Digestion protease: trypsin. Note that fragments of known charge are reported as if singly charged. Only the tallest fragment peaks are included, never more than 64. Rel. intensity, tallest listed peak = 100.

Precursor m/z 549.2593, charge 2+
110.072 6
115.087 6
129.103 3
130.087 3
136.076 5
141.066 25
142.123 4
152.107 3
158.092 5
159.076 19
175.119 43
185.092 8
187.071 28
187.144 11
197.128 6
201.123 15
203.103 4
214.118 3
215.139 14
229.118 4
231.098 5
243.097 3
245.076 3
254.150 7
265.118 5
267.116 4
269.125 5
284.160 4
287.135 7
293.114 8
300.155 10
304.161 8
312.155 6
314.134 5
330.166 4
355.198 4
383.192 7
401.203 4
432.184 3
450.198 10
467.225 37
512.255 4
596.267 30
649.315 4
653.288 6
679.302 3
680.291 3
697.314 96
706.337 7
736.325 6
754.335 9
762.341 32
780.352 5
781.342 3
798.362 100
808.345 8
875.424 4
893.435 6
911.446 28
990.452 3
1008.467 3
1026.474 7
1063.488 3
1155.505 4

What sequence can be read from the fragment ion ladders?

Since the precursor at m/z 549.2593 has charge 2+, its neutral mass is 1096.504 Da.

With water plus a proton (19.018) as the starting point, the y ladder from the C-terminus reads:
y1 175.119: +156.101 = R
y2 304.161: +129.042 = E
y3 467.225: +163.064 = Y
y4 596.267: +129.042 = E
y5 697.314: +101.047 = T
y6 798.362: +101.048 = T
y7 911.446: +113.084 = L/I
y8 1026.474: +115.028 = D
From the last y ion to the whole peptide (MH+): 71.04 = A

b series read N-terminus first; origin at a proton (1.007):
b? 187.071: +186.064 = a gap (could be W, or A + D, or E + G, in either order)
b? 300.155: +113.084 = L/I
b? 401.203: +101.048 = T

Match = ADLTTEYER, mass (calc.) = 1096.504 Da. The mass differences alone cannot distinguish L from I.

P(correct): 99%
Matched peaks:
m/z 136.076: Y immonium
m/z 158.092: y1-NH3
m/z 159.076: a2
m/z 175.119: y1
m/z 185.092: int. TT-H2O
m/z 187.071: b2
m/z 187.144: int. LT-CO
m/z 197.128: int. LT-H2O
m/z 201.123: int. DL-CO
m/z 203.103: int. TT
m/z 215.139: int. LT
m/z 229.118: int. DL
m/z 231.098: int. TE
m/z 265.118: int. EY-CO
m/z 287.135: y2-NH3
m/z 293.114: int. EY
m/z 300.155: b3
m/z 304.161: y2
m/z 312.155: int. DLT-H2O
m/z 330.166: int. DLT
m/z 383.192: b4-H2O
m/z 401.203: b4
m/z 450.198: y3-NH3
m/z 467.225: y3
m/z 596.267: y4
m/z 679.302: y5-H2O
m/z 680.291: y5-NH3
m/z 697.314: y5
m/z 780.352: y6-H2O
m/z 781.342: y6-NH3
m/z 798.362: y6
m/z 893.435: y7-H2O
m/z 911.446: y7
m/z 1008.467: y8-H2O
m/z 1026.474: y8